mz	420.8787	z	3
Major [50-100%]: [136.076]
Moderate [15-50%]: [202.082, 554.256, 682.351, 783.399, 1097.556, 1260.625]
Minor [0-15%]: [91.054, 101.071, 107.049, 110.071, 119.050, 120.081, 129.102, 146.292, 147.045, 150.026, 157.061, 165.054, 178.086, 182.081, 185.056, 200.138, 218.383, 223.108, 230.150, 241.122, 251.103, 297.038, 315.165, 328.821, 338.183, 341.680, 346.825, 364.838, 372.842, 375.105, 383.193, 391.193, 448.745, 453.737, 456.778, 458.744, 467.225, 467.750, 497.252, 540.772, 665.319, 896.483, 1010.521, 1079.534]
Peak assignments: y(1) = 182.08, y(2) = 338.18, y(3) = 467.23, y(4) = 554.26, y(5) = 682.35, y(5)(2+) = 341.68, y(6) = 783.40, y(7) = 896.48, y(7)(2+) = 448.75, y(8) = 1010.52, y(9) = 1097.56, b(2) = 251.10, y(5)-NH3 = 665.32, y(8)-NH3(2+) = 497.25, y(9)-NH3(2+) = 540.77, a(2) = 223.11, parent = 1260.63, int SN = 202.08, int TK = 230.15, int SNL = 315.17, immonium Y = 136.08
Possible identities: {"YSNLTKSERY": 0.99}
Modifications: none
Molecular formula: C55H85N15O19
Intensity explained: 72%
Bonds covered: 9 of 9
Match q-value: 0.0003
Protein match: Eukaryotic elongation factor 2 kinase (EEF2K, O00418)
Neutral mass: 1259.614 Da

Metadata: Biological source: Homo sapiens. A protease was not used on the sample before the peptides were measured. Measured on orbitrap.